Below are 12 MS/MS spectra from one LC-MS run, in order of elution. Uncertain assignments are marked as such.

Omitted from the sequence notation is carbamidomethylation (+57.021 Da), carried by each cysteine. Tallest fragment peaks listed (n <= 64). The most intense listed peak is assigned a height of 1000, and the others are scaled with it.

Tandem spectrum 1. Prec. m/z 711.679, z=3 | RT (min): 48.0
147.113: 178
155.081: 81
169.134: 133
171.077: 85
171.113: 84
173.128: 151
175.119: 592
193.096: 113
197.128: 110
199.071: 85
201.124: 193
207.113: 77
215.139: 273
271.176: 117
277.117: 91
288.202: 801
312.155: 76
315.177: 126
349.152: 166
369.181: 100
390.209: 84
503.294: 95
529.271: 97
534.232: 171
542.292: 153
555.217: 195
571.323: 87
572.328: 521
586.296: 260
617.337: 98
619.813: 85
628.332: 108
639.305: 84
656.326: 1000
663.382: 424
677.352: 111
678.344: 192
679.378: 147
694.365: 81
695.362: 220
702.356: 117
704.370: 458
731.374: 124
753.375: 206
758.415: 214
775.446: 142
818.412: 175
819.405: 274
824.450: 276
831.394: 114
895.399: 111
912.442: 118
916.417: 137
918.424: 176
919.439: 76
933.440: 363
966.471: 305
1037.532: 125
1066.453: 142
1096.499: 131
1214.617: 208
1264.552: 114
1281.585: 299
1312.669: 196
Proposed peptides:
1. LGPHHNPVGGAYNN(deam)SNLTNR - 0.55
2. LGPHHNPVGGAYN(deam)NSNLTNR - 0.40
Measured neutral mass: 2132.015 Da
Assignments (top candidate): 175.119 (y1+); 390.209 (y3+); 503.294 (y4+); 617.337 (y5+); 704.370 (y6+); 819.405 (y7+); 933.440 (y8+); 1096.499 (y9+); 1281.585 (y12+); 171.113 (b2+); 656.326 (b6+); 753.375 (b7+); 1037.532 (b11+); 916.417 (y8-NH3+); 1264.552 (y12-NH3+); 639.305 (b6-NH3+); 628.332 (a6+); 349.152 (internal-AYN)

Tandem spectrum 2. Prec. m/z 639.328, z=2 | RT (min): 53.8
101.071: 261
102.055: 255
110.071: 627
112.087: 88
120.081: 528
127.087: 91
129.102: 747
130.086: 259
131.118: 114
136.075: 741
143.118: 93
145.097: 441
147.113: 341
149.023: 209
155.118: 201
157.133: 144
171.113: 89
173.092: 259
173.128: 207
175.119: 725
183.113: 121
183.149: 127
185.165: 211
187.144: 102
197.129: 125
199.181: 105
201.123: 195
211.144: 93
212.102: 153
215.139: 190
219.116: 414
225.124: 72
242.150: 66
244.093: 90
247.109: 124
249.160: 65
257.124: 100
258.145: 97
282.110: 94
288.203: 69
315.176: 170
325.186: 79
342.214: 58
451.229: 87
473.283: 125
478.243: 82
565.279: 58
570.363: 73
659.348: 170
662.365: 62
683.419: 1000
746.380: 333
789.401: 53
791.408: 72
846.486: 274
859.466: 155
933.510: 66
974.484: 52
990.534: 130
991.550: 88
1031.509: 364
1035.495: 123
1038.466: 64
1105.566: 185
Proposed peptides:
1. TAN(deam)GSYPIAQVR - 0.99
Theoretical neutral mass: 1276.6412 Da
Measured neutral mass: 1276.641 Da
Stretches of unproven order: T1-A2, P7-I8, A9-V11
Assignments: 175.119 (y1+); 473.283 (y4+); 683.419 (y6+); 342.214 (y6++); 846.486 (y7+); 933.510 (y8+); 990.534 (y9+); 1105.566 (y10+); 173.092 (b2+); 145.097 (a2+); 244.093 (internal-AN(deam)G); 101.071 (imm(Q)); 112.087 (imm(R-NH3)); 136.075 (imm(Y))

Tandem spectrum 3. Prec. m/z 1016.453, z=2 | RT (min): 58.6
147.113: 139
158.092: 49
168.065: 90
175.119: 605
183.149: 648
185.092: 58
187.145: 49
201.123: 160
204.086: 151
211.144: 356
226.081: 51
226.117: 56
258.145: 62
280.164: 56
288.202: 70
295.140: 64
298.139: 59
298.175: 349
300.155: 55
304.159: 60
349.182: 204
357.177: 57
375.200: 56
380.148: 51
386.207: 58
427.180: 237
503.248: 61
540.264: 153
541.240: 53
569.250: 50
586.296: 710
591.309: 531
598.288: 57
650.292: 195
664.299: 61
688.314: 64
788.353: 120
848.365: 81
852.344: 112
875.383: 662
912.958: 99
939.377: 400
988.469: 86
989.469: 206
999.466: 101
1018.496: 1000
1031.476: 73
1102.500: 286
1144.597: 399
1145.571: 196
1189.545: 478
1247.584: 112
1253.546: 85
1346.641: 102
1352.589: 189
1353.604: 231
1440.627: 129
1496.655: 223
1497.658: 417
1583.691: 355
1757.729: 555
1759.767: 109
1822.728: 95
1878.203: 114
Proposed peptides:
1. PLSSSGSYSNLSSDM(ox)QAER - 0.99
Theoretical neutral mass: 2030.8851 Da
Measured neutral mass: 2030.891 Da
Stretches of unproven order: P1-L2, S4-Y8, S9-L11, S13-D14
Assignments: 175.119 (y1+); 304.159 (y2+); 375.200 (y3+); 503.248 (y4+); 650.292 (y5+); 852.344 (y7+); 939.377 (y8+); 1253.546 (y11+); 211.144 (b2+); 298.175 (b3+); 158.092 (y1-NH3+); 586.296 (y5-CH4SO+); 788.353 (y7-CH4SO+); 875.383 (y8-CH4SO+); 988.469 (y9-CH4SO+); 1189.545 (y11-CH4SO+); 1496.655 (y14-CH4SO+); 1583.691 (y15-CH4SO+); 280.164 (b3-H2O+); 598.288 (b7-H2O+); 848.365 (b9-H2O+); 183.149 (a2+)

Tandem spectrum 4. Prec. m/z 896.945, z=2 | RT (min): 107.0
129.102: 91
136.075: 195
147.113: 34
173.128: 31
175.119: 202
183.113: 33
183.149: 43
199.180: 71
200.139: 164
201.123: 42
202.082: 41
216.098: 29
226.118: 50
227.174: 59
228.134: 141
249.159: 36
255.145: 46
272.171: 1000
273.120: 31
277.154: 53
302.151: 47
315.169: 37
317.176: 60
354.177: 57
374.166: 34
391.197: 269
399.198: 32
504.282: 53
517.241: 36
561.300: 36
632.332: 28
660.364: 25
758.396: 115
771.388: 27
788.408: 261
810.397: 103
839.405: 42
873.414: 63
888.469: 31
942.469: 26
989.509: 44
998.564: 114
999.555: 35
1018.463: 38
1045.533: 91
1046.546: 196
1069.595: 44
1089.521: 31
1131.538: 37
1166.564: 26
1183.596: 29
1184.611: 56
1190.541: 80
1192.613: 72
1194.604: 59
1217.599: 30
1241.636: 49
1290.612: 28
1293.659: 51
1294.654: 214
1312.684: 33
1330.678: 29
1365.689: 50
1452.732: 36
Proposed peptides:
1. NLYLVTTDN(deam)GWKDPR - 0.99
Theoretical neutral mass: 1791.8792 Da
Measured neutral mass: 1791.875 Da
Stretches of unproven order: N1-L2, T6-D8, G10-D13
Assignments: 175.119 (y1+); 272.171 (y2+); 758.396 (y6+); 873.414 (y7+); 1190.541 (y10+); 228.134 (b2+); 391.197 (b3+); 504.282 (b4+); 255.145 (y2-NH3+); 374.166 (b3-NH3+); 1018.463 (b9-NH3+); 200.139 (a2+); 173.128 (internal-VT-CO); 183.113 (internal-VT-H2O); 201.123 (internal-VT); 249.159 (internal-LY-CO); 277.154 (internal-LY); 136.075 (imm(Y))

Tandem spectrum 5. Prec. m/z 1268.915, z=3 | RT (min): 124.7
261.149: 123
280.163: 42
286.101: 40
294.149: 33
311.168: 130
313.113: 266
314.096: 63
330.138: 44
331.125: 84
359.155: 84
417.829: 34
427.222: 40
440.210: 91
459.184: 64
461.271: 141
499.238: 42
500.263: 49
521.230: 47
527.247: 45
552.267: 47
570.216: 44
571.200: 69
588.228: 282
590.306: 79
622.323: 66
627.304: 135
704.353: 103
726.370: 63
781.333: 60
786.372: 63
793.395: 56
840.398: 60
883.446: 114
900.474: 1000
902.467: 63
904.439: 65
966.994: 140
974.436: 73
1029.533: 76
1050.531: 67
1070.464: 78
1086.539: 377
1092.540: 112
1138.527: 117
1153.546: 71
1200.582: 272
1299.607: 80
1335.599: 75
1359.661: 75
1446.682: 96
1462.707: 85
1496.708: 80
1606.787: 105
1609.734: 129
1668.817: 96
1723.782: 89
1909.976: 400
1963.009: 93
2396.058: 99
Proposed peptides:
1. NDTQEPLSEAEVSHVSSCINGSYVNGEPVNESINK selected as M+1 - 0.55
2. NDTQEPLSEAEVSHVSSCIN(deam)GSYVNGEPVNESINK - 0.30
Measured neutral mass: 3803.723 Da (M+1 peak)
Assignments (top candidate): 461.271 (y4+); 590.306 (y5+); 704.353 (y6+); 900.474 (y8+); 1029.533 (y9+); 1086.539 (y10+); 1200.582 (y11+); 1462.707 (y13+); 1606.787 (y15+); 331.125 (b3+); 459.184 (b4+); 588.228 (b5+); 1723.782 (b16+); 883.446 (y8-NH3+); 313.113 (b3-H2O+); 314.096 (b3-NH3+); 570.216 (b5-H2O+); 571.200 (b5-NH3+); 781.333 (b7-NH3+); 311.168 (internal-PVN); 359.155 (internal-TQE); 440.210 (internal-EPVN); 527.247 (internal-PVNES)

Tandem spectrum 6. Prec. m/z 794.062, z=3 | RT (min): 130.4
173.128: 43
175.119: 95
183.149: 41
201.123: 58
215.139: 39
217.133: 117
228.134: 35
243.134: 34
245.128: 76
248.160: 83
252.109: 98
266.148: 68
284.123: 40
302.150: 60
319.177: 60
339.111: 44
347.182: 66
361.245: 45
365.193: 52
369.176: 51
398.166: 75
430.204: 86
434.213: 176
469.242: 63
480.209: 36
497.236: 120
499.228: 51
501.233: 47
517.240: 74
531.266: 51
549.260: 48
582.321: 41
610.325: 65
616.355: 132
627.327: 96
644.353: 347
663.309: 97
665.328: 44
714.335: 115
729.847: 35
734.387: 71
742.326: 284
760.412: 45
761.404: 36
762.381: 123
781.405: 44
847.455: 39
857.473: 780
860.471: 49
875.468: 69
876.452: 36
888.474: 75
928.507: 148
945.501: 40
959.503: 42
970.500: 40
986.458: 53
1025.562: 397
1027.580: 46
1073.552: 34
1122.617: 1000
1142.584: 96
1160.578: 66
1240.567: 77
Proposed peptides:
1. HNIS(ph)PLPFGQSPPAPGENVLTK - 0.98
Theoretical neutral mass: 2379.1624 Da
Measured neutral mass: 2379.164 Da
Stretches of unproven order: H1-N2, S4-L6, P7-F8, G9-S11, G16-V19, T21-K22
Assignments: 248.160 (y2+); 361.245 (y3+); 760.412 (y7+); 857.473 (y8+); 928.507 (y9+); 1025.562 (y10+); 1122.617 (y11+); 252.109 (b2+); 365.193 (b3+); 742.326 (b6+); 986.458 (b8+); 959.503 (y19-H3PO4++); 347.182 (b3-H2O+); 434.213 (b4-H3PO4+); 531.266 (b5-H3PO4+); 644.353 (b6-H3PO4+); 888.474 (b8-H3PO4+); 945.501 (b9-H3PO4+); 1073.552 (b10-H3PO4+); 1160.578 (b11-H3PO4+); 714.335 (a6+); 761.404 (prec-H3PO4+++); 215.139 (internal-LT); 217.133 (internal-PF-CO); 228.134 (internal-NI); 245.128 (internal-PF); 266.148 (internal-PPA); 284.123 (internal-PGE); 302.150 (internal-PFG); 398.166 (internal-PGEN); 497.236 (internal-PGENV); 517.240 (internal-PFGQS)

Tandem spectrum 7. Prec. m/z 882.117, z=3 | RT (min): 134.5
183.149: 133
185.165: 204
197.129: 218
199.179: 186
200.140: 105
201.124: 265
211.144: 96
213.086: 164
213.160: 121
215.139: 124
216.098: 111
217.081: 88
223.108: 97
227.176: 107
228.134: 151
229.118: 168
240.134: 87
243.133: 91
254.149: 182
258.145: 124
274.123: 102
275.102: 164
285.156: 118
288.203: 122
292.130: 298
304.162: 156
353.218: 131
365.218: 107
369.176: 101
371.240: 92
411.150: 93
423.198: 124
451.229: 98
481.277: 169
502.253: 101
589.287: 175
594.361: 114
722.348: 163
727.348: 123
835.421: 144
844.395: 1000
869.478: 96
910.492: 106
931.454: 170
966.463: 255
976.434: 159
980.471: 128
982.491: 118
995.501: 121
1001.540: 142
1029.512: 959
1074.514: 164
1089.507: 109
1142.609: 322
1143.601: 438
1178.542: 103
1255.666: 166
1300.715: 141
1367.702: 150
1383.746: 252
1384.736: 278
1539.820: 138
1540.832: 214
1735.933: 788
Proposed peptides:
1. YQETSEGLPVGVQIIGKPWQEER selected as M+1 - 0.90
Theoretical neutral mass: 2642.3340 Da
Measured neutral mass: 2643.329 Da (M+1 peak)
Stretches of unproven order: Y1-Q2, E3-L8, P9-V10, G11-V12, G16-K17, P18-E21, E22-R23
Assignments: 304.162 (y2+); 844.395 (y6+); 1029.512 (y8+); 1142.609 (y9+); 1255.666 (y10+); 1383.746 (y11+); 1539.820 (y13+); 1735.933 (y15+); 292.130 (b2+); 274.123 (b2-H2O+); 275.102 (b2-NH3+); 254.149 (internal-PVG); 285.156 (internal-GVQ); 353.218 (internal-PVGV); 481.277 (internal-PVGVQ); 594.361 (internal-PVGVQI); 1540.832 (y13+ M+1)

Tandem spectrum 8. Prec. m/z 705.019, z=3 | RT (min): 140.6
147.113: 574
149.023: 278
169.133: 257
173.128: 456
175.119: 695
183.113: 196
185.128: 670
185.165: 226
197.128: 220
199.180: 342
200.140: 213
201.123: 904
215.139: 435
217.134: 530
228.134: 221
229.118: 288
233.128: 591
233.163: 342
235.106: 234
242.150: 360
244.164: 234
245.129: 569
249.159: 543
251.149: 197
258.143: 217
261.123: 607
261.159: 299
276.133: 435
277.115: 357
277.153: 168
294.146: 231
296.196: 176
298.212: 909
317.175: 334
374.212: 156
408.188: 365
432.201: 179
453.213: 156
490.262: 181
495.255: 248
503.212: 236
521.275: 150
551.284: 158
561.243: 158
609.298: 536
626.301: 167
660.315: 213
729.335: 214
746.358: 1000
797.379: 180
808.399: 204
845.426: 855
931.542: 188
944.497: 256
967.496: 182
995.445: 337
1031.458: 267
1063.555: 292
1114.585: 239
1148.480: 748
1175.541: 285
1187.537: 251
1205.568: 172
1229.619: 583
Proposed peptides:
1. FPYIFSEN(deam)GLVVHNYGQK - 0.90
Theoretical neutral mass: 2112.0316 Da
Measured neutral mass: 2112.035 Da
Stretches of unproven order: F1-P2, F5-E7, N8-L10, Y15-Q17
Assignments: 147.113 (y1+); 495.255 (y4+); 609.298 (y5+); 746.358 (y6+); 845.426 (y7+); 944.497 (y8+); 1229.619 (y11+); 245.129 (b2+); 408.188 (b3+); 521.275 (b4+); 258.143 (y2-NH3+); 729.335 (y6-NH3+); 217.134 (a2+)

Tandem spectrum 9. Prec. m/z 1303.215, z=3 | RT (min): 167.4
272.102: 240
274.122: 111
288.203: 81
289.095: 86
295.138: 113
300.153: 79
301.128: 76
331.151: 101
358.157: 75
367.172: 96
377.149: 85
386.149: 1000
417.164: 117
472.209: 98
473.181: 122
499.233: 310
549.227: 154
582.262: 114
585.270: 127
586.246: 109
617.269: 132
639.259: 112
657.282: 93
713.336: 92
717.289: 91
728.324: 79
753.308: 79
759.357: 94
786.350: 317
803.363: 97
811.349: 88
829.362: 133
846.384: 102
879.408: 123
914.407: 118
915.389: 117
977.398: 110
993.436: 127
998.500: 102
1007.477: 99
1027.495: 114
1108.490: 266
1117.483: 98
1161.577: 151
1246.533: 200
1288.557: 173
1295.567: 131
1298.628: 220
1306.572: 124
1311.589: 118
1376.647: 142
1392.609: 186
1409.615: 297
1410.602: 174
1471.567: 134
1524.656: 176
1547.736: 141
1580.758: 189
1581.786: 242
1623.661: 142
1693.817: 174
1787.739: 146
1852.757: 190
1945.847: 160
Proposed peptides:
1. MSASPCQITGEEVSQTWYSEIDYHDFTQSYHPN - 0.60
Measured neutral mass: 3906.623 Da
Assignments: 367.172 (y3+); 617.269 (y5+); 846.384 (y7+); 993.436 (y8+); 1108.490 (y9+); 1852.757 (y15+); 377.149 (b4+); 829.362 (y7-NH3+); 753.308 (y12-H2O++); 272.102 (b3-H2O+)

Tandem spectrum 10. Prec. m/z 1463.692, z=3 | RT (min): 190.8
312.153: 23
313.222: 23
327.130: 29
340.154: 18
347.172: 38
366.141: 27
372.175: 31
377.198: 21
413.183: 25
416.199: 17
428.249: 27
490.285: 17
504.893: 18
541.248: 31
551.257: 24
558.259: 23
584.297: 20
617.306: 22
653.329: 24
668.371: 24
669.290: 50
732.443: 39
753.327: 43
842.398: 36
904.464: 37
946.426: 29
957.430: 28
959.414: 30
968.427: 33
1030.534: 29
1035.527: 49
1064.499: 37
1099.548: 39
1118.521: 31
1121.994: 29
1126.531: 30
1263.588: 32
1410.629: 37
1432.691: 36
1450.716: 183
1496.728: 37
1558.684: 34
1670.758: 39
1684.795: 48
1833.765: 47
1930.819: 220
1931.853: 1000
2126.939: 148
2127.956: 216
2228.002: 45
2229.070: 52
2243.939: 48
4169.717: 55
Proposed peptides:
1. AVGISPWEGAQTALYCTLINDPVPGGYYSNCEREELTEK selected as M+1 - 0.55
Measured neutral mass: 4388.054 Da (M+1 peak)
Assignments: 377.198 (y3+); 490.285 (y4+); 904.464 (y7+); 1931.853 (y16+); 2127.956 (y18+); 1064.499 (y18++); 1121.994 (y19++); 428.249 (b5+); 957.430 (y16-H2O++); 312.153 (internal-DPV); 327.130 (internal-YY); 372.175 (internal-EEL); 413.183 (internal-PWE)

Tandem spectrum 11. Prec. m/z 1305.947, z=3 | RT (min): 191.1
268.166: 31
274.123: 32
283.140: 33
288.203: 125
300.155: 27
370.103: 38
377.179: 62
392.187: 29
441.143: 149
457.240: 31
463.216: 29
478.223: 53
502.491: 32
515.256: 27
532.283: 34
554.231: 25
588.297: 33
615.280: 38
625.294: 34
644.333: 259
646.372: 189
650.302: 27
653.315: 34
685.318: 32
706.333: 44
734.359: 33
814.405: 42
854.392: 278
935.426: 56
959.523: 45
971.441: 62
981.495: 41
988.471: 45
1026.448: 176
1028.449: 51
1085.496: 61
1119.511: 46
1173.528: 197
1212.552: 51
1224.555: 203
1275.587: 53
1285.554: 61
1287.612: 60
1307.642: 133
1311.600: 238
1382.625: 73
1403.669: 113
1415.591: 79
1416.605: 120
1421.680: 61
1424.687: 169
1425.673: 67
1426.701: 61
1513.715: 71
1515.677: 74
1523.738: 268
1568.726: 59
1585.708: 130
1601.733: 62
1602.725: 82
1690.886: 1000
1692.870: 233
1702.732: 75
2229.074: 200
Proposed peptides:
1. IGFTNGKPSQSGEVYLADYAITSVN(deam)QFGDTQFTDSR selected as M+1 - 0.55
2. IGFTN(deam)GKPSQSGEVYLADYAITSVNQFGDTQFTDSR selected as M+1 - 0.15
3. IGFTNGKPSQSGEVYLADYAITSVNQ(deam)FGDTQFTDSR selected as M+1 - 0.15
Measured neutral mass: 3914.819 Da (M+1 peak)
Assignments (top candidate): 377.179 (y3+); 478.223 (y4+); 625.294 (y5+); 854.392 (y7+); 1026.448 (y9+); 1173.528 (y10+); 1416.605 (y12+); 1515.677 (y13+); 1602.725 (y14+); 1307.642 (b25++); 935.426 (y17-H2O++); 515.256 (b5-H2O+); 300.155 (internal-LAD)

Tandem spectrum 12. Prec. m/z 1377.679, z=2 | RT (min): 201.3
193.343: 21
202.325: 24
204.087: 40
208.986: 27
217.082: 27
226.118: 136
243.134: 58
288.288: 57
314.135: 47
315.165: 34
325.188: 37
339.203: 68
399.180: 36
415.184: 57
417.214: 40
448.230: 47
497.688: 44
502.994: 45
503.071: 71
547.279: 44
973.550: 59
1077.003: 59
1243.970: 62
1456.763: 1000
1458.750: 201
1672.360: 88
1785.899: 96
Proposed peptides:
1. PTDTYYNLESIPATVDEVVVSGLDR selected as M+1 - 0.85
Theoretical neutral mass: 2752.3443 Da
Measured neutral mass: 2753.343 Da (M+1 peak)
Stretches of unproven order: P1-D3, Y5-L8, E9-I11, P12-D16, E17-V20, S21-R25
Assignments: 547.279 (y5+); 973.550 (y9+); 1456.763 (y14+); 1785.899 (y17+); 314.135 (b3+); 415.184 (b4+); 217.082 (internal-TD); 243.134 (internal-LE)

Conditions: The origin of the sample is Schistosoma mansoni. Experimental condition: material: male posterior third (back end); time: adult, 45 days after mouse infection; sex: male. Digest: trypsin.